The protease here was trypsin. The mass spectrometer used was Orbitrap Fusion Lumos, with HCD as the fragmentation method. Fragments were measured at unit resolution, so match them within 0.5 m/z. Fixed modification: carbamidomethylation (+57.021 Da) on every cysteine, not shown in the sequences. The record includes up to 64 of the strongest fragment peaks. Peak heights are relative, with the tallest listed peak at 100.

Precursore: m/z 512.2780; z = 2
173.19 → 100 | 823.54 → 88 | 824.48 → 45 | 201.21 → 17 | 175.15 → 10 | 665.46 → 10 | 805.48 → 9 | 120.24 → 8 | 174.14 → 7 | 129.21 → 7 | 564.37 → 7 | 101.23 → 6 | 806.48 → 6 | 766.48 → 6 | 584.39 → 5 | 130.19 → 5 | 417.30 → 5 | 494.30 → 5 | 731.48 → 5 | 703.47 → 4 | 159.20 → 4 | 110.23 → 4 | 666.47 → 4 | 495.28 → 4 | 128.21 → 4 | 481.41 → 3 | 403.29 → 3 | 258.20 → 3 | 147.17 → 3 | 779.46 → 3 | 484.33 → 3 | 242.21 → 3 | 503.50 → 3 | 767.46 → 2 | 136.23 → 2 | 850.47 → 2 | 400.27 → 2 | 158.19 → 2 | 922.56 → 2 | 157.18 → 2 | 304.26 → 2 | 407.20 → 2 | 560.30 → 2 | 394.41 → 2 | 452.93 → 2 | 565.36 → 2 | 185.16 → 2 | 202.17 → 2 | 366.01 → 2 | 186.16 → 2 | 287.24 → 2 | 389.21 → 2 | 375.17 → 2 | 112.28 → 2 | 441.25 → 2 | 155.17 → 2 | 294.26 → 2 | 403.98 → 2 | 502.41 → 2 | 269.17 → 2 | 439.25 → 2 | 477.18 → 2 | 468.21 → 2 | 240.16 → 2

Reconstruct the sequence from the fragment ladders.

The precursor m/z of 512.2780 at charge 2+ translates to a neutral mass of 1022.541 Da.

y series, reading in from the C-terminus, initial value water plus a proton (19.018):
y1 175.15: +156.13 = R
y2 304.26: +129.11 = E
y3 417.30: +113.04 = L/I
y4 564.37: +147.07 = F
y5 665.46: +101.09 = T
y6 766.48: +101.02 = T
y7 823.54: +57.06 = G
y8 922.56: +99.02 = V
End of the y ladder to MH+: 100.99 = T

b series from the N-terminal end, starting value H+ (1.007):
b2 201.21: +200.20 = possibly A + E, or L/I + S, or T + V (order not shown)
b3 258.20: +56.99 = G

Calculated mass 1022.540 Da; matched peptide TVGTTFLER. The ladders do not distinguish L from I.

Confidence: 99%
Fragment assignments:
- 120.24: Imm-F
- 157.18: y1-H2O+
- 158.19: y1-NH3+
- 173.19: a2+
- 175.15: y1+
- 201.21: b2+
- 258.20: b3+
- 304.26: y2+
- 400.27: y3-NH3+
- 417.30: y3+
- 503.50: p-H2O++
- 564.37: y4+
- 565.36: y4+ isotope
- 665.46: y5+
- 666.47: y5+ isotope
- 766.48: y6+
- 767.46: y6+ isotope
- 805.48: y7-H2O+
- 823.54: y7+
- 824.48: y7+ isotope
- 922.56: y8+